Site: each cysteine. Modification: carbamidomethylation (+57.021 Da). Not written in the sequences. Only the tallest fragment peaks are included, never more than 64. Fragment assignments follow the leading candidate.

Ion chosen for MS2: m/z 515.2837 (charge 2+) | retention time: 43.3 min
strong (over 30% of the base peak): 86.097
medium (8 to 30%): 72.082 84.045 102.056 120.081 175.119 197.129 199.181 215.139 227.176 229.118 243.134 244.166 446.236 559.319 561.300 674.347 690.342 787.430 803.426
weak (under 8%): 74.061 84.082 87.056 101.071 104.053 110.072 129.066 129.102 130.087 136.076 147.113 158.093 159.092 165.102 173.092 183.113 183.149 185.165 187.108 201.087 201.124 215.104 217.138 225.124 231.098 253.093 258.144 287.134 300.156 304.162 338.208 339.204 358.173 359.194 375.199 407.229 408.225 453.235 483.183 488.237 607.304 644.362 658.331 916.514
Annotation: y_1 +R 175.119; y_2 +E 304.162; y_3 +A 375.199; y_4 +A 446.236; y_5 +L 559.319; y_6 +D 674.347; y_7 +L 787.430; b_2 +EL 243.134; y_1-NH3 158.093; y_2-NH3 287.134; y_3-NH3 358.173; b_2-H2O 225.124; b_3-H2O 338.208; b_4-H2O 453.235; a_1 102.056; a_2 215.139; internal AE-CO 173.092; internal AE 201.087; internal LD-CO 201.124; internal LD 229.118; internal DLA 300.156; imm. E-H2O 84.045; imm. L/I 86.097
Candidates, best first:
  ELLDLAAER (0.99)
Modifications: none
Calculated monoisotopic mass: 1028.5502 Da
Precursor mass error: +2.5 ppm
Share of listed intensity explained: 58%
Bonds covered: 7 of 8
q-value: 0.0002
Looks chimeric with: LLIEGLSER/2 at m/z 515.30, with b_2 227.176; y_5 561.300; y_6 690.342; y_7 803.426; y_8 916.514

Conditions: The protease used was trypsin. MS/MS fragmentation: HCD.